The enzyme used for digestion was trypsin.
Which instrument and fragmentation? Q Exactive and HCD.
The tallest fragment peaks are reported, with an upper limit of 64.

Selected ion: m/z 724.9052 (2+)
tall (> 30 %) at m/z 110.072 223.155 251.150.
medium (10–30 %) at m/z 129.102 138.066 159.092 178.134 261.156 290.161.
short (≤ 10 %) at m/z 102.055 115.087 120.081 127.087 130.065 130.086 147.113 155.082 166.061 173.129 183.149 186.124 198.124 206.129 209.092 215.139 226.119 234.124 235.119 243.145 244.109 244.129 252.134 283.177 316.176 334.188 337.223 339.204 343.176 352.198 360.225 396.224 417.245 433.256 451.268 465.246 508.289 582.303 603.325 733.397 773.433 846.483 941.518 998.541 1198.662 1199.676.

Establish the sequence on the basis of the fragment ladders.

Since the precursor at m/z 724.9052 has charge 2+, its neutral mass is 1447.796 Da.

Starting from water plus a proton (19.018), the y series reads from the C-terminus:
y1 147.113: +128.095 = K
y2 261.156: +114.043 = N
y3 360.225: +99.069 = V
y4 417.245: +57.020 = G
y5 603.325: +186.080 = W
y7 773.433: +170.108 = possibly A + V, or G + L/I (order not shown)
y9 941.518: +168.085 = possibly A + P (order not shown)
y10 998.541: +57.023 = G
y12 1198.662: +200.121 = possibly L/I + S, or T + V (order not shown)
Subtract the last y ion from the whole peptide (MH+): 250.14 = possibly H + L/I (order not shown)

Beginning at a proton (1.007), read the b ions from the N-terminus:
b2 251.150: +250.143 = possibly H + L/I (order not shown)
b3 352.198: +101.048 = T
b4 451.268: +99.070 = V
b5 508.289: +57.021 = G
b? 733.397: +225.108 = possibly P + Q (order not shown)
b? 846.483: +113.086 = L/I

From b 733.397, y 773.433 and the neutral mass: 57.02 = G

Reading, N- to C-terminus: <250.143>TVG<168.085>GLWGVNK (unresolved stretches are given as masses). L stands for leucine or isoleucine, which have the same mass.

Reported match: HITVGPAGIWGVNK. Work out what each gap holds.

250.143: HI, 250.143 by calculation
168.085: PA, 168.090 by calculation
Peptide mass: 1447.794 Da (calculated).

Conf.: very high
Interpreted peaks: 147.113 = y1, 261.156 = y2, 360.225 = y3, 417.245 = y4, 603.325 = y5, 773.433 = y7, 941.518 = y9, 998.541 = y10, 1198.662 = y12, 251.150 = b2, 352.198 = b3, 451.268 = b4, 508.289 = b5, 733.397 = b8, 846.483 = b9, 129.102 = y1-H2O, 130.086 = y1-NH3, 243.145 = y2-H2O, 244.129 = y2-NH3, 334.188 = b3-H2O, 433.256 = b4-H2O, 223.155 = a2, 127.087 = internal GP-CO, 155.082 = internal GP, 215.139 = internal IT, 226.119 = internal GPA, 244.109 = internal WG, 339.204 = internal PAGI, 343.176 = internal WGV, 582.303 = internal PAGIWG, 110.072 = imm(H), 159.092 = imm(W), 1199.676 = y12 isotope